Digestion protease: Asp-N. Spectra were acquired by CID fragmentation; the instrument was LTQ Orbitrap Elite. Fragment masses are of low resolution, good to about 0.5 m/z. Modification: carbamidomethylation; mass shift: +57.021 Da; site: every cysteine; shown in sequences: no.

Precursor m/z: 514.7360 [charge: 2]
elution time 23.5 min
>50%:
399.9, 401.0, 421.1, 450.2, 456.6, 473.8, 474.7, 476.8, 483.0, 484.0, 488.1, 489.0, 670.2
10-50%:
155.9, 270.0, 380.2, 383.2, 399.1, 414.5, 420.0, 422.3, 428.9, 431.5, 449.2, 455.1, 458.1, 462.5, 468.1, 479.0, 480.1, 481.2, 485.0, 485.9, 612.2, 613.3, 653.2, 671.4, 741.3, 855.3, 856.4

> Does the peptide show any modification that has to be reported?
No, none to report.

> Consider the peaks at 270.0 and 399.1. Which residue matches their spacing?
A difference of 129.1 is observed; it matches glutamate (E), residue mass 129.0.

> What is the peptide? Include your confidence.
ETKGDVENH
Chance of being right: 0.99
Next best: nothing close

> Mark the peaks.
155.9: y1 | 270.0: y2 | 399.1: y3 | 670.2: y6 | 399.9: y7++ | 450.2: y8++ | 380.2: b7++ | 612.2: b6-H2O | 741.3: b7-H2O | 855.3: b8-H2O | 671.4: y6 iso1

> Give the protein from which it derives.
Glucose-6-phosphate isomerase (pgi1, P78917), residues 527 to 535.